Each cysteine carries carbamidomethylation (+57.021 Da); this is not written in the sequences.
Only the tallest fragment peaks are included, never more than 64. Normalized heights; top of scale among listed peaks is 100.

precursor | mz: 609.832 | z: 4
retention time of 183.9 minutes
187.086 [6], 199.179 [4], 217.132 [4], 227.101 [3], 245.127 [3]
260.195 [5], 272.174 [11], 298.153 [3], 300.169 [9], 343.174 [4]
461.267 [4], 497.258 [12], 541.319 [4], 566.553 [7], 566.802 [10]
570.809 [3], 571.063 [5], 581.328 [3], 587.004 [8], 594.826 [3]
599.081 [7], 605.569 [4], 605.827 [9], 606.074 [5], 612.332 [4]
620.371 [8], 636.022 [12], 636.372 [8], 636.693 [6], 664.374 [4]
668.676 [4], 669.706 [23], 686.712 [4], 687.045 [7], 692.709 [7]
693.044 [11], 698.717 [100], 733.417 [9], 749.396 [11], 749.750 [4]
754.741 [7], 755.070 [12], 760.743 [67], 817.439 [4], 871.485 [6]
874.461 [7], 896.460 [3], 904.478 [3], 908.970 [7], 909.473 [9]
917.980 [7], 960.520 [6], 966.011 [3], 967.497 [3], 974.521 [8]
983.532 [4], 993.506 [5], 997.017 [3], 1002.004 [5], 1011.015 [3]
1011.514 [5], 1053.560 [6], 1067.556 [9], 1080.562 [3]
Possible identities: {"(carb)-LWSTFHRPELVRPALENSLK": 0.99}
PTMs: carbamylation on the N-terminus
Molecular formula: C111H174N32O30
Calculated monoisotopic mass: 2435.3074 Da
Bond coverage: 11 of 19
From protein: Aldo-keto reductase family 1 member C3 (AKR1C3, P42330)
Residues: 85-104
Protein's organism: Homo sapiens
Order not fixed by the main ion series: P8-E9, L10-R12, P13-E16, N17-S18, L19-K20
Labelled peaks: [(227.101, "internal PE"), (260.195, "y2"), (343.174, "b2"), (461.267, "y4"), (541.319, "y14+++"), (570.809, "y19++++"), (571.063, "y19++++ iso1"), (587.004, "y15+++"), (605.569, "prec-NH3++++"), (620.371, "y11++"), (636.022, "y16+++"), (669.706, "y17+++"), (698.717, "y18+++"), (733.417, "y13++"), (760.743, "y19+++"), (871.485, "y8")]

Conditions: Sample origin: Homo sapiens. Recorded for this sample: material: glioblastoma cell line cells. Frag. method: HCD.